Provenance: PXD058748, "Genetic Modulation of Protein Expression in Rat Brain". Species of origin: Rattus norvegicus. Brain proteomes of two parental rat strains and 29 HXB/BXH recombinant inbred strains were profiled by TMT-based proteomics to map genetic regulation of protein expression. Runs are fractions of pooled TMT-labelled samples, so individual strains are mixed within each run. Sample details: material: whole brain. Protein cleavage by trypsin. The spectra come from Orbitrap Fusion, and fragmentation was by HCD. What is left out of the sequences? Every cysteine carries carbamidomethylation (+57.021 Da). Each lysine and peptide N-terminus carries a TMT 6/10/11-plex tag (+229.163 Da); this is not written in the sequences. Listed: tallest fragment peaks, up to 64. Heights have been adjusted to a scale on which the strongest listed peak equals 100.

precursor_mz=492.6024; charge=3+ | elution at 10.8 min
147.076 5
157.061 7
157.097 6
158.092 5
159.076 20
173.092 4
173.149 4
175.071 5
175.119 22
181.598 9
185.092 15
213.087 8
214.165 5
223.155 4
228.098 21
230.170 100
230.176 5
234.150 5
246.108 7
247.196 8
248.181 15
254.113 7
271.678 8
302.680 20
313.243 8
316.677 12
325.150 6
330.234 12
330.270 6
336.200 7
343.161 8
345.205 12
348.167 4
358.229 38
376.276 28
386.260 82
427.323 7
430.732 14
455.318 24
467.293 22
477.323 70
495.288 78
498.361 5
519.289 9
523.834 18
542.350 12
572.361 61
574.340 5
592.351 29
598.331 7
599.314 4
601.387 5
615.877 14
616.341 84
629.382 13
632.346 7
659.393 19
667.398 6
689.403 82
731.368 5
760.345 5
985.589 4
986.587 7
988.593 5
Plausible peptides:
  QHHLDPSSAVR 99%
Calculated mass: 1474.7844 Da | Bond coverage: 7 of 10 | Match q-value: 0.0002 | From protein: Regulating synaptic membrane exocytosis protein 2 (Rims2, Q9JIS1) | Neutral mass: 1474.785 Da
What each peak is: y1 (175.119); y5 (519.289); y6 (616.341); y7 (731.368); b1 (358.229); b2 (495.288); b3 (632.346); b3++ (316.677); b5++ (430.732); y1-NH3 (158.092); y6-H2O (598.331); y6-NH3 (599.314); a1 (330.234); a2 (467.293); int. SSA-H2O (228.098); int. SSA (246.108); int. PSSA (343.161); intact tag (230.170)